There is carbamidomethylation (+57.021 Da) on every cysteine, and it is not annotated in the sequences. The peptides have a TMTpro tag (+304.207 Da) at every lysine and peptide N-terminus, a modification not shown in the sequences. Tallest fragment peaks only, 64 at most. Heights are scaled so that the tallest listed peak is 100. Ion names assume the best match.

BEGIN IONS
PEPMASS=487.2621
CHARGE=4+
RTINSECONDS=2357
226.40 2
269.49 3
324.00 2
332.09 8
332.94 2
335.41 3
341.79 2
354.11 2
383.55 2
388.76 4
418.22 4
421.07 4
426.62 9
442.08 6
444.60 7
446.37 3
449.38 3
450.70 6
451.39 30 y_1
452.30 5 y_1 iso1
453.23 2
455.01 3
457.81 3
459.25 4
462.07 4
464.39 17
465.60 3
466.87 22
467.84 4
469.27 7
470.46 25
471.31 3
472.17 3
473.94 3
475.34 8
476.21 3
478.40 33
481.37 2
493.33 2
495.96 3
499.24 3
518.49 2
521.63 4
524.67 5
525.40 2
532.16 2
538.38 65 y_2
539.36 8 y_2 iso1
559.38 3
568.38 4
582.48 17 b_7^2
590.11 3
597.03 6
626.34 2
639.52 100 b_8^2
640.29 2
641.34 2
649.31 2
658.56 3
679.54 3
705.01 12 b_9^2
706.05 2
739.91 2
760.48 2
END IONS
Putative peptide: YHTESLQNMSK (confident)
Monoisotopic mass: 1945.0224 Da; Share of listed intensity explained: 46%; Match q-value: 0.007; Protein: Protein HEXIM1 (HEXIM1, O94992); Location: 274-284; Order not fixed by the main ion series: Y1-Q7

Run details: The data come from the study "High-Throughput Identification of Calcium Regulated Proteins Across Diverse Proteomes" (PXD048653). Sampled organism(s): Homo sapiens. Sample conditions: strain: HEK293T; material: cell lysate, soluble fraction after heating; treatment: thermal gradient 42-62 °C (PISA); fraction: 3. Protease for the digest: trypsin. Mass spectrometer Orbitrap Eclipse, fragmentation CID. MS2 resolution: low (0.5 m/z tolerance).